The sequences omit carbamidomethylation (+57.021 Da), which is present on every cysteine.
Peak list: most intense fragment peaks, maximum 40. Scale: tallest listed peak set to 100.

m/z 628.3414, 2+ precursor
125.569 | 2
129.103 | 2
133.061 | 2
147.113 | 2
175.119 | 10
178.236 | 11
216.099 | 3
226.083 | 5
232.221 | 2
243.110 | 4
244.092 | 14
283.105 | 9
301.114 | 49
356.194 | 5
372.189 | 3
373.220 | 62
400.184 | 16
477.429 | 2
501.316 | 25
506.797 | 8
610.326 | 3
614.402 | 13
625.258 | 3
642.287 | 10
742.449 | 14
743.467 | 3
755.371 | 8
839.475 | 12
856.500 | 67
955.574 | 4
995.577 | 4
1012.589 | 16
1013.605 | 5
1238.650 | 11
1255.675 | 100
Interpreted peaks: 175.119 -> y(1), 216.099 -> a(2), 226.083 -> b(2)-H2O, 243.110 -> internal-NQ, 244.092 -> b(2), 283.105 -> b(3)-H2O, 301.114 -> b(3), 356.194 -> y(3)-NH3, 372.189 -> a(4), 373.220 -> y(3), 400.184 -> b(4), 501.316 -> y(4), 506.797 -> y(9)++, 614.402 -> y(5), 625.258 -> b(6)-NH3, 642.287 -> b(6), 742.449 -> y(6), 755.371 -> b(7), 839.475 -> y(7)-NH3, 856.500 -> y(7), 955.574 -> y(8), 995.577 -> y(9)-NH3, 1012.589 -> y(9), 1255.675 -> precursor
Putative peptide: [+27.9949]-SQGVNQLKPTR
Confidence: highly likely, 90%
Alternative assignments: none close
Mods: formylation on the N-terminus
Chemical formula: C52H90N18O18
Monoisotopic mass: 1254.6680 Da
Explained intensity: 91%
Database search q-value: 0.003
Neutral mass: 1254.668 Da
Residues the ladder does not order: S1-Q2, P9-T10

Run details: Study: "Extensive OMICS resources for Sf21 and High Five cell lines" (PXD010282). The study covers Spodoptera frugiperda and Trichoplusia ni. Recorded for this sample: strain: High Five; material: cells; extract: tryptic peptides, high pH reversed-phase prefractionated; method: MaxQuant Andromeda peak list, HCD FTMS. Protease for the digest: trypsin. Fragment m/z values are singly charged equivalents where a charge could be assigned, and as recorded otherwise.